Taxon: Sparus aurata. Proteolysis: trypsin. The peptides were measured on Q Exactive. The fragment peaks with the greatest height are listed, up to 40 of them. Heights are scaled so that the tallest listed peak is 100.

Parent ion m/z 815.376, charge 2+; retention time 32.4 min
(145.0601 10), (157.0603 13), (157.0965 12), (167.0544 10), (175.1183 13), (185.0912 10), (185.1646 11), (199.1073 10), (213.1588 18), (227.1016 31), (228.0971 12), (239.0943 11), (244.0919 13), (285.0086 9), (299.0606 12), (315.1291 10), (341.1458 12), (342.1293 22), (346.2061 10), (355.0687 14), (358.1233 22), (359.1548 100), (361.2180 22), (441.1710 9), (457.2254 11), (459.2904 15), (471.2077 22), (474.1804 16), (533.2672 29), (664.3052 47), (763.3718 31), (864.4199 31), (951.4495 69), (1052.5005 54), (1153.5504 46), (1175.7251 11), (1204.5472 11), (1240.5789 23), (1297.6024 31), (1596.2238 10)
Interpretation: ASSSGSTTSTVMGDSVR (prob. 0.99)
Modifications: none; Molecular formula: C62H108N20O29S; Monoisotopic mass: 1628.7312 Da; Explained intensity: 60%; Protein match: Cytochrome P450 family 27 subfamily A member 3 (si:dkey-91i10.3, A0A671XTZ6); Peptide ends: one end was not made by the enzyme; Residues the ladder does not order: A1-S4, G13-D14, S15-V16
Peak annotations:
145.0601,SG internal
175.1183,y1
228.0971,b3-H2O
315.1291,b4-H2O
359.1548,GDSV internal
361.2180,y3
533.2672,y5
664.3052,y6
763.3718,y7
864.4199,y8
951.4495,y9
1052.5005,y10
1153.5504,y11
1240.5789,y12
1297.6024,y13